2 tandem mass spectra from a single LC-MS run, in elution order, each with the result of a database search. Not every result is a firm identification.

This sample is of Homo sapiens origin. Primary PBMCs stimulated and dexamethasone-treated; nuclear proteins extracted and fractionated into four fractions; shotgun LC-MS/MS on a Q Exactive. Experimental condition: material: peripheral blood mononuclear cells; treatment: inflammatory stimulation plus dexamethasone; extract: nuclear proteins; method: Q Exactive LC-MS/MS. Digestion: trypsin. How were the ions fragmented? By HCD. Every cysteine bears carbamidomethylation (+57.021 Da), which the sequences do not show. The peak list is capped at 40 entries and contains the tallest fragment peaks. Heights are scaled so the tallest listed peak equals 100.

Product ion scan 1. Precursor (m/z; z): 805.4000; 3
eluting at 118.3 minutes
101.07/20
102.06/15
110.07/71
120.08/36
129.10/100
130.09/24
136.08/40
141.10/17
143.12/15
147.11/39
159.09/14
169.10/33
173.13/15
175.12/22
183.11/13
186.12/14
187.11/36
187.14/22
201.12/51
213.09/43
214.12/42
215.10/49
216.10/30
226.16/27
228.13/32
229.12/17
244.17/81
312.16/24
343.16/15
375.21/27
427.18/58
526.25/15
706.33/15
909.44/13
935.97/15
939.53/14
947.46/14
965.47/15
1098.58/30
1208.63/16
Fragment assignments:
* 147.11 = y1+ +K
* 244.17 = y2+ +P
* 375.21 = y3+ +M
* 939.53 = y7+
* 1208.63 = y10+ +GPD
* 935.97 = y16++
* 215.10 = b2+ +VD
* 129.10 = y1-H2O+
* 130.09 = y1-NH3+
* 226.16 = y2-H2O+
* 526.25 = b5-H2O+
* 187.11 = a2+
* 312.16 = internal PDV
* 427.18 = internal PDVD
* 110.07 = imm. H
* 159.09 = imm. W
Likeliest peptide: VDIN[Deamidated]TPDVDVHGPDWHLKMPK, 90%

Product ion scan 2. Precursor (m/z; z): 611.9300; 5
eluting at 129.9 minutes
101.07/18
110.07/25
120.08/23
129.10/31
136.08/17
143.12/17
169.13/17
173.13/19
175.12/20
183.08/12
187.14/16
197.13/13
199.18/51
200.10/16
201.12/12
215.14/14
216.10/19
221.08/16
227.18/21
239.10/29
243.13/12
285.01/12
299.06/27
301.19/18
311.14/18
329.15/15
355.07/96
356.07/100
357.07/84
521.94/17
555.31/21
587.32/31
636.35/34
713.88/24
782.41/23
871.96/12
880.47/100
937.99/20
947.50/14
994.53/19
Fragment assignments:
* 175.12 = y1+ +R
* 636.35 = y5+
* 947.50 = y8+ +PVD
* 713.88 = y12++
* 782.41 = y13++ +H
* 521.94 = y13+++
* 880.47 = y15++ +PV
* 587.32 = y15+++
* 937.99 = y16++ +D
* 994.53 = y17++ +I
* 227.18 = b2+ +LL
* 555.31 = b5+ +EAQ
* 871.96 = y15-NH3++
* 199.18 = a2+
* 169.13 = internal PV-CO
* 197.13 = internal PV
* 200.10 = internal AQ
* 215.14 = internal LE-CO
* 216.10 = internal TGG
* 243.13 = internal LE
* 311.14 = internal EAQ-H2O
* 329.15 = internal EAQ
* 101.07 = imm. Q
* 110.07 = imm. H
* 136.08 = imm. Y
Likeliest peptide: LLEAQIATGGIIDPVHSHRVPVDVAYQR via the M+1 peak, 65%; LLEAQ[Deamidated]IATGGIIDPVHSHRVPVDVAYQR, 25%
A deamidated peptide is hard to tell from a heavier isotope of the unmodified one.